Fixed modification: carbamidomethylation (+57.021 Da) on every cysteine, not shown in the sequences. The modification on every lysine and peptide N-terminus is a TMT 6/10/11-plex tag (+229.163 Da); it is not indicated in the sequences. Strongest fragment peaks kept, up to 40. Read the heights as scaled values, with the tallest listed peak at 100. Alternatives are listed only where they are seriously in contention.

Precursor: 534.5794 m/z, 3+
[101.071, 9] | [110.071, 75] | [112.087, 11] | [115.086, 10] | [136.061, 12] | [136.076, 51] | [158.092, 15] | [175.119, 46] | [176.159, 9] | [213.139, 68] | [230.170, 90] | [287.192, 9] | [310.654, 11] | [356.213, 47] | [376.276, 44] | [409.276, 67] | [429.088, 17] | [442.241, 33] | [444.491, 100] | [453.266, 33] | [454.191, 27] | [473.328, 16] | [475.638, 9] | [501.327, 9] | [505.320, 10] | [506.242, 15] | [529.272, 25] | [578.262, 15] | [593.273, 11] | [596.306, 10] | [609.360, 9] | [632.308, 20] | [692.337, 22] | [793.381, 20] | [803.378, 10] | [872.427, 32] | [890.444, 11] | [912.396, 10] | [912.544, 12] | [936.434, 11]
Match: GS(+79.97)PPPTYSPSM(+15.99)R
ID confidence: very strong
Modifications: phosphorylation on S2 and oxidation on M11
Elemental formula: C63[13C]4H106N16[15N]O24PS
Monoisotopic mass: 1600.7159 Da
Mass error: +0.3 ppm
Backbone bonds with an ion: 5 of 11
Observed mass: 1600.716 Da
Residues the ladder does not order: P3-Y7, P9-M11
Peak assignments:
[101.071, 9] unassigned | [110.071, 75] unassigned | [112.087, 11] immonium R-NH3 | [115.086, 10] unassigned | [136.061, 12] unassigned | [136.076, 51] immonium Y | [158.092, 15] y1-NH3 | [175.119, 46] y1 | [176.159, 9] unassigned | [213.139, 68] unassigned | [230.170, 90] whole tag | [287.192, 9] b1 | [310.654, 11] unassigned | [356.213, 47] b2-H3PO4 | [376.276, 44] unassigned | [409.276, 67] unassigned | [429.088, 17] unassigned | [442.241, 33] y4-CH4SO | [444.491, 100] unassigned | [453.266, 33] b3-H3PO4 | [454.191, 27] b2 | [473.328, 16] unassigned | [475.638, 9] unassigned | [501.327, 9] unassigned | [505.320, 10] unassigned | [506.242, 15] y4 | [529.272, 25] y5-CH4SO | [578.262, 15] unassigned | [593.273, 11] y5 | [596.306, 10] unassigned | [609.360, 9] unassigned | [632.308, 20] unassigned | [692.337, 22] y6-CH4SO | [793.381, 20] y7-CH4SO | [803.378, 10] unassigned | [872.427, 32] unassigned | [890.444, 11] y8-CH4SO | [912.396, 10] unassigned | [912.544, 12] unassigned | [936.434, 11] y8-H2O

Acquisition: The origin of the sample is Rattus norvegicus. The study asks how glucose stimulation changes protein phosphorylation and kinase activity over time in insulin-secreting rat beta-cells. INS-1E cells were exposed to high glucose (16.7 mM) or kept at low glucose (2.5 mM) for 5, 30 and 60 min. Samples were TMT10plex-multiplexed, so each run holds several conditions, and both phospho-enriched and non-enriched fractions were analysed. Sample conditions: strain: INS-1E; material: cell lysate; medium: Krebs-Ringer bicarbonate HEPES buffer; extract: TiO2 phosphopeptide-enriched; multiplexed conditions: high glucose 16.7 mM and low glucose 2.5 mM at 5, 30 and 60 min. Digested with trypsin. Source instrument: LTQ Orbitrap Elite.